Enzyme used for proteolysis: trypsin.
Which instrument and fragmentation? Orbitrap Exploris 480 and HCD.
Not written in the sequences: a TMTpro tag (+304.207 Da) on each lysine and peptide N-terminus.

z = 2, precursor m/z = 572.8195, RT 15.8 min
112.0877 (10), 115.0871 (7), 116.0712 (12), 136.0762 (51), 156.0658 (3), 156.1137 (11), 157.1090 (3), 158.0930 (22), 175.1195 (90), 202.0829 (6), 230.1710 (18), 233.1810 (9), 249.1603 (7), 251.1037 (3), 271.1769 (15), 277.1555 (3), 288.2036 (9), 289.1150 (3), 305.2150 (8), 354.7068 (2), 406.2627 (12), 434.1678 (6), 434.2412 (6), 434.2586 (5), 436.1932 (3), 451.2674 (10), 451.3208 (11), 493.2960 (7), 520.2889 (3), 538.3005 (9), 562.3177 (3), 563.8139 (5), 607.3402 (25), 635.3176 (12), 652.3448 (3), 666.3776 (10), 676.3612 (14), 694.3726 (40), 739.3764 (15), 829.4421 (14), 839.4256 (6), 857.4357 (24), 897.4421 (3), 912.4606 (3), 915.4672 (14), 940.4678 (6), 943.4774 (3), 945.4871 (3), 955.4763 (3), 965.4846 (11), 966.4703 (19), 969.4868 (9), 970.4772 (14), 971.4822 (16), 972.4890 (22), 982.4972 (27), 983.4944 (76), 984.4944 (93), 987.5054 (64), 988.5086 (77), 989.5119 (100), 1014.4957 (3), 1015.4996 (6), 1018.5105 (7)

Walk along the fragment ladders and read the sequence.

Precursor m/z 572.8195 at 2+ works out to 1143.624 Da neutral mass.

Stepping through the y ions from the C-terminus, beginning from water plus a proton (19.018):
y1 175.1195: +156.1017 = R
y2 288.2036: +113.0841 = L/I
y3 451.2674: +163.0638 = Y
y4 538.3005: +87.0331 = S
y5 652.3448: +114.0443 = N
y6 739.3764: +87.0316 = S
End of the y ladder to MH+: 405.26 = T with the terminal +304.21

b ladder, read from the N-terminal end, beginning with a proton (1.007):
b1 406.2627: +405.2554 = T with the terminal +304.21
b2 493.2960: +87.0333 = S
b3 607.3402: +114.0442 = N
b4 694.3726: +87.0324 = S
b5 857.4357: +163.0631 = Y
From the final b ion to the whole peptide (MH+ minus water): 269.19 = a gap that fits L/I + R (order open)

It matches TSNSYLR, which is 1143.621 Da by calculation. Note that the steps do not separate L from I.

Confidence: very strong, 99%
Peak annotations:
imm. R-17 112.0877
imm. Y 136.0762
y1-18 157.1090
y1-17 158.0930
y1 175.1195
y2-17 271.1769
y2 288.2036
int. SNS 289.1150
tag ion 305.2150
b1 406.2627
y3-17 434.2412
y3 451.2674
b2 493.2960
y4-18 520.2889
y4 538.3005
precursor-18^2 563.8139
b3 607.3402
y5-17 635.3176
y5 652.3448
a4 666.3776
b4-18 676.3612
b4 694.3726
y6 739.3764
a5 829.4421
b5-18 839.4256
b5 857.4357